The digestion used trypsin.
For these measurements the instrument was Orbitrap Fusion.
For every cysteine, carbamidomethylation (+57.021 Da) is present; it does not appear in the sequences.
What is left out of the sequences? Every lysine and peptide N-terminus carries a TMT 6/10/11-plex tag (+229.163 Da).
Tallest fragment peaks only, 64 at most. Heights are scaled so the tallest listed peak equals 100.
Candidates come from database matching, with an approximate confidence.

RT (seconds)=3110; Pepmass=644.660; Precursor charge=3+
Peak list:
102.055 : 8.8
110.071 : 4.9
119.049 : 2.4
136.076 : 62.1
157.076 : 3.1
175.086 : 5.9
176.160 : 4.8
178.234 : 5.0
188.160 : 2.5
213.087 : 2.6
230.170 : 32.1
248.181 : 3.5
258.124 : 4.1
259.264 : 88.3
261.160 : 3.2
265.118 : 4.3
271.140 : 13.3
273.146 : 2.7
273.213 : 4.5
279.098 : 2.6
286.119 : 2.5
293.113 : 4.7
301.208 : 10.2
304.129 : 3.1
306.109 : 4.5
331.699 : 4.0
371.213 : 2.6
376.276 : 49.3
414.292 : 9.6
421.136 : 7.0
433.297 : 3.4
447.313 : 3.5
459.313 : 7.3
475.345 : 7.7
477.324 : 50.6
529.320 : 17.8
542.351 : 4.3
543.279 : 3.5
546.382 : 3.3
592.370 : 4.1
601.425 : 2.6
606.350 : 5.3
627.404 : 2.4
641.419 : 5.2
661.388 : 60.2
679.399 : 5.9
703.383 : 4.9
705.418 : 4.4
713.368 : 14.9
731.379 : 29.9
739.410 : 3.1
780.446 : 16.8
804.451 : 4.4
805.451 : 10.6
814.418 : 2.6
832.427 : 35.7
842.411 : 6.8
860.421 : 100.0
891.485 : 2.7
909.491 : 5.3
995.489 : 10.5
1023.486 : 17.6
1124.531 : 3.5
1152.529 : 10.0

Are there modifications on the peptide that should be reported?
Yes, it is modified: oxidation on W10.

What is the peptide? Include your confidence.
ALDDSEYETW(ox)TK - 90%

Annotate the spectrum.
102.055 is imm. E, 136.076 is imm. Y, 230.170 is intact tag, 265.118 is internal EY-28, 273.213 is a1, 286.119 is internal TW(ox)-18, 293.113 is internal EY, 301.208 is b1, 304.129 is internal TW(ox), 376.276 is y1, 414.292 is b2, 459.313 is y2-18, 477.324 is y2, 529.320 is b3, 661.388 is y3-18, 679.399 is y3, 703.383 is a5, 713.368 is b5-18, 731.379 is b5, 780.446 is y4, 832.427 is a6, 842.411 is b6-18, 860.421 is b6, 891.485 is y5-18, 909.491 is y5, 995.489 is a7, 1023.486 is b7, 1124.531 is a8, 1152.529 is b8

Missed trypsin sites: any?
It has none.

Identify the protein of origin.
Spore coat protein S (cotS, P46914), residues 193 to 204.